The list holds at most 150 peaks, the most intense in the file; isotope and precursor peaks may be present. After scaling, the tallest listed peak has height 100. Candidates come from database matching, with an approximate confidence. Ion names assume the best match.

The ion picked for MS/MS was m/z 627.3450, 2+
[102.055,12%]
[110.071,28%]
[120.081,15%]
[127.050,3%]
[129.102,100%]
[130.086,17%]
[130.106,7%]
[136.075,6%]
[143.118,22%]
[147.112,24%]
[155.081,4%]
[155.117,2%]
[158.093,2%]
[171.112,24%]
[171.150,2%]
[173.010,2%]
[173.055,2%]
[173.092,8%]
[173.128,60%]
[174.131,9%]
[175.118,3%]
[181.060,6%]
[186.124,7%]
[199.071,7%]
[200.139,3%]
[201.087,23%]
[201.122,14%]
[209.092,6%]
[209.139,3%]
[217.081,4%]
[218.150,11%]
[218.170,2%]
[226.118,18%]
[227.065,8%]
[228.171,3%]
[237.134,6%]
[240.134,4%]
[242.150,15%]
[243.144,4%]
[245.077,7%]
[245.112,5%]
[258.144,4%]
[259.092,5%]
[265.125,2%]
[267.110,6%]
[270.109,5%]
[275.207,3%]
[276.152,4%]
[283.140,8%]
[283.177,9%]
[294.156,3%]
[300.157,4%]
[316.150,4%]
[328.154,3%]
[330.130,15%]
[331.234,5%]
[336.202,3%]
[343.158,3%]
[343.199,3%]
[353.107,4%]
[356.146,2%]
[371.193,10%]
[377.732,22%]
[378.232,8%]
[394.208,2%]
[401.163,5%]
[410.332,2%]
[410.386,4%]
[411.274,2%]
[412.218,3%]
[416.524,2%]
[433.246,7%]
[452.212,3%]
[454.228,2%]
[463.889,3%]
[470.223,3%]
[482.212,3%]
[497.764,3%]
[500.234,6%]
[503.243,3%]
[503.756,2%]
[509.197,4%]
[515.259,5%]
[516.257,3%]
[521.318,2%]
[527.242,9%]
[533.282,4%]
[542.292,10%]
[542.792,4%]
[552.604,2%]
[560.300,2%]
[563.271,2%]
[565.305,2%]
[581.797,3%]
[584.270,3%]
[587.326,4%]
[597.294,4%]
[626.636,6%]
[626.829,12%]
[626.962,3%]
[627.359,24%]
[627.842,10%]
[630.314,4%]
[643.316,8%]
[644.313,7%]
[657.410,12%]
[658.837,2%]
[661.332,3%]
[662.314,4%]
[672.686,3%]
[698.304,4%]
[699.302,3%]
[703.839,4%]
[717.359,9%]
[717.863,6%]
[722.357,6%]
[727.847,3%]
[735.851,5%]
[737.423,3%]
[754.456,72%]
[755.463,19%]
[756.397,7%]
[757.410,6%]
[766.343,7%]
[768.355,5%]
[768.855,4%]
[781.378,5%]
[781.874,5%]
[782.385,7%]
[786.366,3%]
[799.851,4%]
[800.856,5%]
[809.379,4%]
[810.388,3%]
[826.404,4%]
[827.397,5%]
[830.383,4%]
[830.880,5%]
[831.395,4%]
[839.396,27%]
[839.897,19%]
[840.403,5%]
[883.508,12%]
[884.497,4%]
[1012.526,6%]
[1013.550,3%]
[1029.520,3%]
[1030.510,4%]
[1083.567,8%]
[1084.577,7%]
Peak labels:
imm E 102.055
y1-18 129.102
y1-17 130.086
y1-18+i 130.106
a2 143.118
y1 147.112
b2 171.112
b3 242.150
internal VAE 300.157
internal AEE 330.130
a4 343.199
internal EEP 356.146
b4 371.193
y7^2 377.732
y7^2+i 378.232
y8-18^2 433.246
y9-18^2 497.764
b5 500.234
internal PPGLR 521.318
y10-18^2 533.282
y10^2 542.292
y10^2+i 542.792
b6 597.294
y6 657.410
y7-17 737.423
y7 754.456
y7+i 755.463
y8 883.508
y10 1083.567
y10+i 1084.577
Putative peptide: AVAEEPPGLRSK
Match confidence: 99%
Modified residues: none
Chemical formula: C54H92N16O18
Calculated mass: 1252.6776 Da
Precursor mass error: -1.7 ppm
Bond coverage: 6 of 11

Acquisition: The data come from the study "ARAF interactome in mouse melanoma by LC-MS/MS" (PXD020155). Sample from Mus musculus. Experimental condition: strain: NRAS-mutated mouse melanoma cells; material: cultured melanoma cells; medium: HAM F-12 with 10% fetal bovine serum; extract: anti-ARAF immunoprecipitation, on-bead tryptic digest. The digesting enzyme was trypsin. The instrument in this experiment was Q Exactive HF-X; ions were fragmented by HCD.